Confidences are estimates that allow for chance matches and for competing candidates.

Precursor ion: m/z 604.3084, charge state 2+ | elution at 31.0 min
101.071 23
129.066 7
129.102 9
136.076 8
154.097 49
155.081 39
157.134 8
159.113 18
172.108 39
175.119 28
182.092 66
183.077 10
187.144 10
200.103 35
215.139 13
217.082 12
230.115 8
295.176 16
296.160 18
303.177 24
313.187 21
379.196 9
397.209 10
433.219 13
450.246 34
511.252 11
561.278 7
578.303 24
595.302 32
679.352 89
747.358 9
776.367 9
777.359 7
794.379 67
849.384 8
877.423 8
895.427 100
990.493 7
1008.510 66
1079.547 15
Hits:
#1 QALTDTQFGAR (99%)
Modified residues: none; Theoretical neutral mass: 1206.5993 Da; Precursor error: +2.4 ppm; Share of listed intensity explained: 84%; Bond coverage: 9 of 10; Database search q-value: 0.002; Neutral mass: 1206.602 Da; Peptide ends: one end was not made by the enzyme; Residues whose order the peaks leave open: G9-A10
Peak labels:
101.071 23 a1
129.066 7 int. GA
129.102 9 unknown
136.076 8 unknown
154.097 49 unknown
155.081 39 unknown
157.134 8 unknown
159.113 18 unknown
172.108 39 a2
175.119 28 y1
182.092 66 b2-H2O
183.077 10 b2-NH3
187.144 10 int. LT-CO
200.103 35 b2
215.139 13 int. LT
217.082 12 int. TD
230.115 8 int. TQ
295.176 16 b3-H2O
296.160 18 b3-NH3
303.177 24 y3
313.187 21 b3
379.196 9 unknown
397.209 10 b4-NH3
433.219 13 y4-NH3
450.246 34 y4
511.252 11 b5-H2O
561.278 7 y5-NH3
578.303 24 y5
595.302 32 prec-H2O^2+
679.352 89 y6
747.358 9 unknown
776.367 9 y7-H2O
777.359 7 y7-NH3
794.379 67 y7
849.384 8 unknown
877.423 8 y8-H2O
895.427 100 y8
990.493 7 y9-H2O
1008.510 66 y9
1079.547 15 y10

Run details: Sample species: Drosophila melanogaster. Conditions of this sample: strain: w1118; material: ovary; genotype: wild type (control); time: 3-5 days old; treatment: Nxf3 immunoprecipitation; extract: anti-Nxf3 immunoprecipitate, on-bead trypsin digest. Proteolytic enzyme: trypsin. Instrument: Q Exactive HF (fragmentation by HCD).